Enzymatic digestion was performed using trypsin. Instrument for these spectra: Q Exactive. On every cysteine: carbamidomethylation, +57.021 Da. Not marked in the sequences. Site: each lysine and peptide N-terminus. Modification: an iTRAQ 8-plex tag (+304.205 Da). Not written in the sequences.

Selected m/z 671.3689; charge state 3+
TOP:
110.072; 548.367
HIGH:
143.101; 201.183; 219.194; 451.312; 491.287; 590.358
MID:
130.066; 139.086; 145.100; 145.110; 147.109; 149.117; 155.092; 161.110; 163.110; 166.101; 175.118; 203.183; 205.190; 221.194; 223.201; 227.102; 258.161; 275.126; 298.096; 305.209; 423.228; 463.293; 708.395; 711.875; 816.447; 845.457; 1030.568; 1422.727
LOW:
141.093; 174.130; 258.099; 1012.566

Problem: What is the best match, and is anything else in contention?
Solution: WVPEITHHCPK [99%]

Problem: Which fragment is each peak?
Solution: H immonium (110.072) | internal PE (227.102) | internal HC (298.096) | intact tag (305.209) | y4(2+) (423.228) | y1 (451.312) | a1 (463.293) | b1 (491.287) | y2 (548.367) | b2 (590.358) | y3 (708.395) | y9(2+) (711.875) | b4 (816.447) | y4 (845.457) | b6-H2O (1012.566) | b6 (1030.568) | y9 (1422.727)

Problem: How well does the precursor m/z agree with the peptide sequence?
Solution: Taking 671.3714 as the calculated m/z, the error equals -3.7 ppm.